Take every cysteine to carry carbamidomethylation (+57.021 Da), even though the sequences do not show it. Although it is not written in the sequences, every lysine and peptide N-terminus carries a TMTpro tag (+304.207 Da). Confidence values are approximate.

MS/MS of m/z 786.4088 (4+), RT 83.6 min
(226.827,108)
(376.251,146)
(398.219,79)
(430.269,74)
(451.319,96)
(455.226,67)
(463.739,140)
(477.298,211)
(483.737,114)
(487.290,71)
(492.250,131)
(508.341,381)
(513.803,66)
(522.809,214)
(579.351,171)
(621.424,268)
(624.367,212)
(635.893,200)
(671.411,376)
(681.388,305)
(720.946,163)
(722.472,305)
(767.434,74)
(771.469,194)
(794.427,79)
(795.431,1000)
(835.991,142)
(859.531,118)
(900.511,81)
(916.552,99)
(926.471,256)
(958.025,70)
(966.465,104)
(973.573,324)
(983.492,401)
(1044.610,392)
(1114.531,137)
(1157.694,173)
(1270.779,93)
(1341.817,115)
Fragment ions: 795.431 = b5 | 983.492 = b7 | 1044.610 = y8 | 508.341 = y2 | 671.411 = y11^2+ | 973.573 = y7 | 681.388 = b4 | 722.472 = y4 | 621.424 = y3 | 926.471 = b6 | 522.809 = y8^2+ | 624.367 = b3 | 477.298 = b2 | 635.893 = y10^2+ | 771.469 = y13^2+ | 1157.694 = y9 | 579.351 = y9^2+ | 720.946 = y12^2+ | 376.251 = b1 | 835.991 = y14^2+ | 1114.531 = b8 | 859.531 = y5 | 1341.817 = y11 | 966.465 = b7-NH3 | 916.552 = y6 | 451.319 = y1 | 1270.779 = y10 | 900.511 = y15^2+ | 430.269 = y5^2+ | 767.434 = a5 | 487.290 = y7^2+ | 958.025 = y16^2+ | 513.803 = y8-H2O^2+
Likeliest peptide: ATFGNMGMNDEETVALIAGGHTLGK [firm]
Chemical formula: C123[13C]14H222N32[15N]4O43S2; Theoretical neutral mass: 3141.6084 Da; Mass error: -0.7 ppm; Intensity explained: 91%; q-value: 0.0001; Observed mass: 3141.606 Da

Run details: Digestion enzyme: trypsin. Spectrometer: Orbitrap Fusion Lumos.